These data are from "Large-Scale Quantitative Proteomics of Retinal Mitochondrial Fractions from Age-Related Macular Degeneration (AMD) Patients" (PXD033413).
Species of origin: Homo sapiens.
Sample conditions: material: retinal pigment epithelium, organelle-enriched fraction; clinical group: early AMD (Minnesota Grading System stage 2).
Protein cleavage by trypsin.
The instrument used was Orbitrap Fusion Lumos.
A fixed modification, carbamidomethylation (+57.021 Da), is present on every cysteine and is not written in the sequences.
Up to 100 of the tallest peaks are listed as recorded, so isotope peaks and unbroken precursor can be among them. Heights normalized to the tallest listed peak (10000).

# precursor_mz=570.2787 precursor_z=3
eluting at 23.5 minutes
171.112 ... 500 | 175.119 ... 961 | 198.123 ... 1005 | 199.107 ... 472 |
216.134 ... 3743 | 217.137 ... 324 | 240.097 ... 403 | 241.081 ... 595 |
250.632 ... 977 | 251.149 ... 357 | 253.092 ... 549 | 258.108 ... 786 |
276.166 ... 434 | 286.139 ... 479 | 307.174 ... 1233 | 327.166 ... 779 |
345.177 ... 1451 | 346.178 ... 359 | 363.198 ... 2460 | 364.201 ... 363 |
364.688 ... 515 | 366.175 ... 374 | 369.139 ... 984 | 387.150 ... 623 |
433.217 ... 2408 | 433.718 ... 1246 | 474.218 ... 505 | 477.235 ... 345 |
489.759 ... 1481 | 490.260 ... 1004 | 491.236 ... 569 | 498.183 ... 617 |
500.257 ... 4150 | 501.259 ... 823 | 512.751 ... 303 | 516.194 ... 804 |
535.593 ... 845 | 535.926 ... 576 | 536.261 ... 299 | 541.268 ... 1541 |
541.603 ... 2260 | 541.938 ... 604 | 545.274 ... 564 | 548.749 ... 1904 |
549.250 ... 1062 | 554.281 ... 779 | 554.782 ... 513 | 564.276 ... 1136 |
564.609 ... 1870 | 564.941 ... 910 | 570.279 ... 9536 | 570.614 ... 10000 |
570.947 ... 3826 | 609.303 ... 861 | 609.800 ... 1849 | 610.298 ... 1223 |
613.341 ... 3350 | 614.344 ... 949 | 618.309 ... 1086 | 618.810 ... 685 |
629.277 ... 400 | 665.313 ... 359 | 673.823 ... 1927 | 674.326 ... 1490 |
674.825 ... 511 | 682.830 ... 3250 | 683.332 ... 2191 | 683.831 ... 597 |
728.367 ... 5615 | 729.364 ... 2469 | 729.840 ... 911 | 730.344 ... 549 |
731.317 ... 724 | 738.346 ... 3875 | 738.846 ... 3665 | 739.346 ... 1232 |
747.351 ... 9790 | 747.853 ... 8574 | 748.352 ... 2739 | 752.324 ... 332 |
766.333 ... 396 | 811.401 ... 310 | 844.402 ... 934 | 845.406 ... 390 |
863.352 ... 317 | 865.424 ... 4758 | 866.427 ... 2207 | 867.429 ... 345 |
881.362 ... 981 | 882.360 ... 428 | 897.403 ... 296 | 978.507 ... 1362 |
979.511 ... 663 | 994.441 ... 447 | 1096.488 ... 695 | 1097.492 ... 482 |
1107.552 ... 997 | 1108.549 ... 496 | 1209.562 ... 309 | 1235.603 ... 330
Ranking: {"SKEEQELHDIHSTR": "very high"}
Intensity explained: 92% | Taxon: Homo sapiens | Order not shown by the fragments: none
Peak assignments:
570.614: parent+++ iso1
747.351: y12++
570.279: parent+++
747.853: y12++ iso1
728.367: y6
865.424: y7
500.257: y4
738.346: y12-H2O++
570.947: parent+++ iso2
216.134: b2
738.846: y12-H2O++ iso1
613.341: y5
682.830: y11++
748.352: y12++ iso2
363.198: y3
433.217: y7++
541.603: y13+++ iso1
866.427: y7 iso1
683.332: y11++ iso1
673.823: b11++
548.749: b9++
564.609: parent-NH3+++
609.800: y10-NH3++
541.268: y13+++
674.326: b11++ iso1
489.759: y8++
345.177: b3
978.507: y8
433.718: y7++ iso1
307.174: y5++
739.346: y12-H2O++ iso2
610.298: y10-NH3++ iso1
564.276: parent-H2O+++
618.309: y10++
549.250: b9++ iso1
198.123: b2-H2O
490.260: y8++ iso1
1107.552: y9
369.139: int. EEQ-H2O
250.632: y4++
175.119: y1
614.344: y5 iso1
844.402: b7
564.941: parent-NH3+++ iso1
609.303: y10-H2O++
501.259: y4 iso1
516.194: int. EEQE
258.108: int. EQ
327.166: b3-H2O
554.281: y9++
731.317: b6
1096.488: b9
618.810: y10++ iso1
979.511: y8 iso1
387.150: int. EEQ
541.938: y13+++ iso2
683.831: y11++ iso2
491.236: b8++
545.274: y9-H2O++
253.092: int. HD
364.688: y6++
554.782: y9++ iso1
674.825: b11++ iso2
474.218: b4
1108.549: y9 iso1
1097.492: b9 iso1
199.107: b2-NH3
276.166: y2
240.097: int. EQ-H2O
845.406: b7 iso1
366.175: int. LHD
364.201: y3 iso1
346.178: b3 iso1
251.149: int. LH
867.429: y7 iso2
1235.603: y10
217.137: b2 iso1
811.401: y13++
1209.562: b10